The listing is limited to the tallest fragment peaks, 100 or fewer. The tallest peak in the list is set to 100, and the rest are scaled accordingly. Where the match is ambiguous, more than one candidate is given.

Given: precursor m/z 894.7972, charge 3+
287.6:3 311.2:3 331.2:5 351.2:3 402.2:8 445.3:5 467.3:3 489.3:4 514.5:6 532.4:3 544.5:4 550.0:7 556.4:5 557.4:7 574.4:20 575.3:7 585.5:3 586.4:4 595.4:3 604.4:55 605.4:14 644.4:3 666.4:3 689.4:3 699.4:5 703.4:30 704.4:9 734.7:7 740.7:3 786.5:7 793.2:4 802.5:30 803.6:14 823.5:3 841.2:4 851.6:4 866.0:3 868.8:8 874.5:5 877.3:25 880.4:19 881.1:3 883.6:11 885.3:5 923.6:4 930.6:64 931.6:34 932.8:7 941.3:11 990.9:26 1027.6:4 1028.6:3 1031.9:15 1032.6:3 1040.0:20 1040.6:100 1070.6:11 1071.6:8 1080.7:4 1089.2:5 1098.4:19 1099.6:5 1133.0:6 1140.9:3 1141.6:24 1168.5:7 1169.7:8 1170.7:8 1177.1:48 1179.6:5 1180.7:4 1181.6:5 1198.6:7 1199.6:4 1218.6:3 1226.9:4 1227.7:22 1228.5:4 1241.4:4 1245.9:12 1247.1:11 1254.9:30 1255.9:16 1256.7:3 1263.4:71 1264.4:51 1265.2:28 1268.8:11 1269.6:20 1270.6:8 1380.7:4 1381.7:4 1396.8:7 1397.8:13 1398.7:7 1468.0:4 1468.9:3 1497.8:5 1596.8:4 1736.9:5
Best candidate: [+229.1629]-TASDVVQPAAVQAQGQVNDENRR
Posterior probability: 0.99
Modified residues: a TMT 6/10/11-plex tag on the N-terminus | Chemical formula: C107[13C]4H185N36[15N]O40 | Matched intensity: 45% | Measured neutral mass: 2681.370 Da | Residues whose order the peaks leave open: T1-A2, Q14-N18, N21-R22
Marked peaks:
445.3,y3
489.3,b3
556.4,y4-H2O
557.4,y4-NH3
574.4,y4
575.3,y4+i
586.4,b4-H2O
604.4,b4
605.4,b4+i
689.4,y5
703.4,b5
704.4,b5+i
802.5,b6
877.3,y16(2+)
930.6,b7
931.6,b7+i
941.3,y17(2+)
990.9,y18(2+)
1027.6,b8
1040.0,y19(2+)
1070.6,a9 or y9-NH3
1080.7,b9-H2O
1141.6,y21(2+)
1169.7,b10
1198.6,y10-NH3
1199.6,y10-NH3+i
1245.9,b22-H2O(2+)
1254.9,b22(2+)
1268.8,b11
1269.6,y11-NH3
1270.6,y11-NH3+i
1396.8,b12
1397.8,y12-NH3
1398.7,y12-NH3+i
1468.0,b13
1468.9,b13+i

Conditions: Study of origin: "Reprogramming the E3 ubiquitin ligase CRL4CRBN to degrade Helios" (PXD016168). The sample was taken from Homo sapiens. Recorded for this sample: run type: fraction series; strain: Jurkat; material: cells; health: T-cell acute lymphoblastic leukemia cell line; time: 4 hours; tmt channels: vehicle (DMSO) x3, ALV1 1 µM, ALV2 1 µM; fraction: 15. Proteins were subjected to digestion with trypsin. Acquired on Orbitrap Fusion Lumos with CID. The fragment scans are low resolution (about ±0.5 m/z).